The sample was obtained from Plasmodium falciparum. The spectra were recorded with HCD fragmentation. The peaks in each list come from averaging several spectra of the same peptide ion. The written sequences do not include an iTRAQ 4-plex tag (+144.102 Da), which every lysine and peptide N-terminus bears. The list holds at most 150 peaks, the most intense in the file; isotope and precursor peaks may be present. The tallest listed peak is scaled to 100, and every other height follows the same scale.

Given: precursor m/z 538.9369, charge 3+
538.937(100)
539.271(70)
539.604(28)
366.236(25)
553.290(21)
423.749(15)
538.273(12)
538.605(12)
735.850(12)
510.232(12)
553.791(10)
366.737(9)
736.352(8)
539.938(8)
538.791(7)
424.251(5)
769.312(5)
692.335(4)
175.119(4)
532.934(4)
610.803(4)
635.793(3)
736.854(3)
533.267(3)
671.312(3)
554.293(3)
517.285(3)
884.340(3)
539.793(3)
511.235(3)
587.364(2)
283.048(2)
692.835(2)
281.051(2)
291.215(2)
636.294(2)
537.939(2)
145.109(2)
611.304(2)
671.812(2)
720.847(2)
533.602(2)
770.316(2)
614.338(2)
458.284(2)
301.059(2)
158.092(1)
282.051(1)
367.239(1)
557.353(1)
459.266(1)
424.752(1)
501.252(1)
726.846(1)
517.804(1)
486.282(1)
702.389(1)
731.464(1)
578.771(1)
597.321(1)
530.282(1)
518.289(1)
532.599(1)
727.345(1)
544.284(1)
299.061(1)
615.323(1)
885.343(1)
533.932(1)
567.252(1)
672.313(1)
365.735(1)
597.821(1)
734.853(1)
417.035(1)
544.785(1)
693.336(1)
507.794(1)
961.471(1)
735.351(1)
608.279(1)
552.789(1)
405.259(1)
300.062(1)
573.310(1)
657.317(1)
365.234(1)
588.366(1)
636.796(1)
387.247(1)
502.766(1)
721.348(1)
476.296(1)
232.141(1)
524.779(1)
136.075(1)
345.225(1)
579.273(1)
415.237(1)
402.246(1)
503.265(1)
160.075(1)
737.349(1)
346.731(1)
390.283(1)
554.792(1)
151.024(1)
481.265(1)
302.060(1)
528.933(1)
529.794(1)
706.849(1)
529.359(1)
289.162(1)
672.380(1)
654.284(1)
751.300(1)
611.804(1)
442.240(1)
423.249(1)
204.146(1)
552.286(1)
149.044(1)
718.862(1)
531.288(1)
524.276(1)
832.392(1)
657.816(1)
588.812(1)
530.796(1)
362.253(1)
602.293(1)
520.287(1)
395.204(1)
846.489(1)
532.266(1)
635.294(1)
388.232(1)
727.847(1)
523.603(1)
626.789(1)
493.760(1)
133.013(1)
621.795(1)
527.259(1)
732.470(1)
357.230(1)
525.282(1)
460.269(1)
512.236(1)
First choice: SYDGSDDKNAVR (99%)
PTMs: only the fixed ones | Elemental formula: C61[13C]6H107N19[15N]2O25 | Matched intensity: 76% | Order not fixed by the main ion series: none
Peaks accounted for: Y immonium (136.075), whole tag (145.109), y1-NH3 (158.092), y1 (175.119), a1 (204.146), b1 (232.141), y3 (345.225), y5^2 (366.236), y5^2 isotope (366.737), y5^2 2nd isotope (367.239), int. KN (387.247), int. DK (388.232), b2 (395.204), y6-NH3^2 (415.237), y6^2 (423.749), y6^2 isotope (424.251), y6^2 2nd isotope (424.752), y4-NH3 (442.240), int. KNA (458.284), y4 (459.266), y4 isotope (460.269), y7^2 (481.265), int. DDK (503.265), b3 (510.232), b3 isotope (511.235), b3 2nd isotope (512.236), y8^2 (524.779), y8^2 isotope (525.282), precursor-H2O^3 (532.934), precursor-H2O^3 isotope (533.267), precursor-H2O^3 2nd isotope (533.602), precursor-H2O^3 3rd isotope (533.932), precursor^3 (538.937), precursor^3 isotope (539.271), precursor^3 2nd isotope (539.604), precursor^3 3rd isotope (539.938), y9-H2O^2 (544.284), y9-H2O^2 isotope (544.785), y9^2 (553.290), y9^2 isotope (553.791), y9^2 2nd isotope (554.293), y9^2 3rd isotope (554.792), int. KNAV (557.353), b4 (567.252), int. DKNA (573.310), b8^2 (578.771), b8^2 isotope (579.273), y10-NH3^2 (602.293), y10^2 (610.803), y10^2 isotope (611.304), y10^2 2nd isotope (611.804), b9-H2O^2 (626.789), b9^2 (635.793), b9^2 isotope (636.294), b9^2 2nd isotope (636.796), b5 (654.284), b10^2 (671.312), b10^2 isotope (671.812), b10^2 2nd isotope (672.313), y11^2 (692.335), y11^2 isotope (692.835), y11^2 2nd isotope (693.336), b11^2 (720.847), b11^2 isotope (721.348), y5 (731.464), y5 isotope (732.470), b6-H2O (751.300), b6 (769.312), b6 isotope (770.316), y6 (846.489), b7 (884.340), b7 isotope (885.343)